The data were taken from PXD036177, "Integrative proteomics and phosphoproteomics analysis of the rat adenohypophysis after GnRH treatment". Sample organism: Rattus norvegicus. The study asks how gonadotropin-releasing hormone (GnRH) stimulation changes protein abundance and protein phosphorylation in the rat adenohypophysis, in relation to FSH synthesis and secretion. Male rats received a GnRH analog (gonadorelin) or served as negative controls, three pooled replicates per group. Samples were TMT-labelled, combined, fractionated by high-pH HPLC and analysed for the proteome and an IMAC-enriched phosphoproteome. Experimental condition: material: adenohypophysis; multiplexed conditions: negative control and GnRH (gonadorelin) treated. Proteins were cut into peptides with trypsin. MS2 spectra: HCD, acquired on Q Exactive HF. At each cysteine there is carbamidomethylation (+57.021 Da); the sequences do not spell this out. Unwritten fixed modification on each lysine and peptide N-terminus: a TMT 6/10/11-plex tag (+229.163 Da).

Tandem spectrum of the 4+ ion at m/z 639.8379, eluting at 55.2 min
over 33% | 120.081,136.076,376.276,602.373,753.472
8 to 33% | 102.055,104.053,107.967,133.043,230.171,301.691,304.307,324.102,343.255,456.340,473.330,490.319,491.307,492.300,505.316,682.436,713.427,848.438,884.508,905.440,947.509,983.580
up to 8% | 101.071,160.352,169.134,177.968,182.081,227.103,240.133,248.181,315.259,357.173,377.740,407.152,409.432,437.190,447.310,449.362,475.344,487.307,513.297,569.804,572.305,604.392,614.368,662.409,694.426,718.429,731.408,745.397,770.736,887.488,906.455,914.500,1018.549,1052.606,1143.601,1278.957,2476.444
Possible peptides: {"ILPEAMVCYLENYEPEK": 0.99}
Mass error: +6.6 ppm
Share of listed intensity explained: 62%
Protein: DnaJ heat shock protein family (Hsp40) member C13 (Dnajc13, A0A8I6AFJ7)
Observed mass: 2555.322 Da
Cleavage: one end was not made by the enzyme
Residues the ladder does not order: P3-E4, Y9-Y13
Assigned peaks: 102.06 [imm. E], 104.05 [imm. M], 133.04 [imm. C(cam)], 136.08 [imm. Y], 227.10 [internal PE], 230.17 [tag ion], 301.69 [y_3++], 315.26 [a_1+], 324.10 [internal CY], 343.26 [b_1+], 376.28 [y_1+], 456.34 [b_2+], 487.31 [y_2-H2O+], 505.32 [y_2+], 602.37 [y_3+], 682.44 [b_4+], 731.41 [y_4+], 753.47 [b_5+], 884.51 [b_6+], 983.58 [b_7+], 1143.60 [b_8+]